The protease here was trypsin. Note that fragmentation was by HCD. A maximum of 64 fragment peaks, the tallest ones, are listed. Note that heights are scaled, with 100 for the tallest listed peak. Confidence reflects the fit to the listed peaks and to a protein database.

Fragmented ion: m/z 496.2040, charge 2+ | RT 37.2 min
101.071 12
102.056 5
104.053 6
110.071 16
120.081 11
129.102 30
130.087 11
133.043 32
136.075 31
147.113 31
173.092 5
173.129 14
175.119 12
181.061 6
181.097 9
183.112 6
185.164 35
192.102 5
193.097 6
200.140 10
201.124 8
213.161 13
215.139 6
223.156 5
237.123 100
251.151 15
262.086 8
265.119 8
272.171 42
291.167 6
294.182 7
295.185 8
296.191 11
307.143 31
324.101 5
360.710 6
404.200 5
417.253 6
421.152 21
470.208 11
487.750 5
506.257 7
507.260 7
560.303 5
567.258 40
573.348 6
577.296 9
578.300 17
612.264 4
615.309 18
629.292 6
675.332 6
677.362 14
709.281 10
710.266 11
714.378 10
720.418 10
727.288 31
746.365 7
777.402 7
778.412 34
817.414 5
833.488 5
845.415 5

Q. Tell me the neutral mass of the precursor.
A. Take the m/z, subtract 1.00728, multiply what remains by 2, and you get 990.393 Da.

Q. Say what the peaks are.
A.
y1 +K 147.11
y2 +C[+57.0215] 307.14
y3 +Y 470.21
y4 +P 567.26
y5 +C[+57.0215] 727.29
b2 +TY 265.12
y1-H2O 129.10
y1-NH3 130.09
y5-NH3 710.27
a2 237.12
int YC[+57.0215]P 421.15
immonium C(cam) 133.04
immonium Y 136.08

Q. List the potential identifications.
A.
1. TYC[+57.0215]PYC[+57.0215]K (0.99)